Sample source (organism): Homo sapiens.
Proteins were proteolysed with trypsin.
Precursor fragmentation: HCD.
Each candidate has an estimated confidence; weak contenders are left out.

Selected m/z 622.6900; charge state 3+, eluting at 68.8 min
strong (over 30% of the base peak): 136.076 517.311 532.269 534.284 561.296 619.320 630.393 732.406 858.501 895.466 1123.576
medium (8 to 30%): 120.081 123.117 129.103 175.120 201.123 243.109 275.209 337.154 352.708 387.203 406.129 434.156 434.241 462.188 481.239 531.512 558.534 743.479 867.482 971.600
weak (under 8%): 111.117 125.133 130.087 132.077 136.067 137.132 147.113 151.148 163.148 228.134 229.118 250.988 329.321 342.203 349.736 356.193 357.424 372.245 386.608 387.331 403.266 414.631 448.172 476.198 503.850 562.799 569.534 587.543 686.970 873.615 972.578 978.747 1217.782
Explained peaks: 147.113 = y1 +K, 275.209 = y2 +K, 403.266 = y3 +Q, 517.311 = y4 +N, 630.393 = y5 +I, 743.479 = y6 +L, 372.245 = y6^2, 858.501 = y7 +D, 971.600 = y8 +L, 619.320 = b5, 732.406 = b6 +L, 895.466 = b7 +Y, 1123.576 = b9 +LD, 129.103 = y1-H2O, 130.087 = y1-NH3, 201.123 = DL-CO internal, 228.134 = IN internal, 229.118 = DL internal, 243.109 = NQ internal, 342.203 = LDL internal, 356.193 = INQ internal, 120.081 = Imm-F, 136.076 = Imm-Y
Sequence: FLRSDLYLDLINQKK [high]
Modified residues: none; Molecular formula: C86H140N22O24; Calculated monoisotopic mass: 1865.0411 Da; Error: +3.8 ppm; Intensity explained: 62%; Protein: Regulator of G-protein signaling 3 (RGS3, P49796); Location: 1179-1193; Species: Homo sapiens; Measured neutral mass: 1865.048 Da; Order not shown by the fragments: F1-D5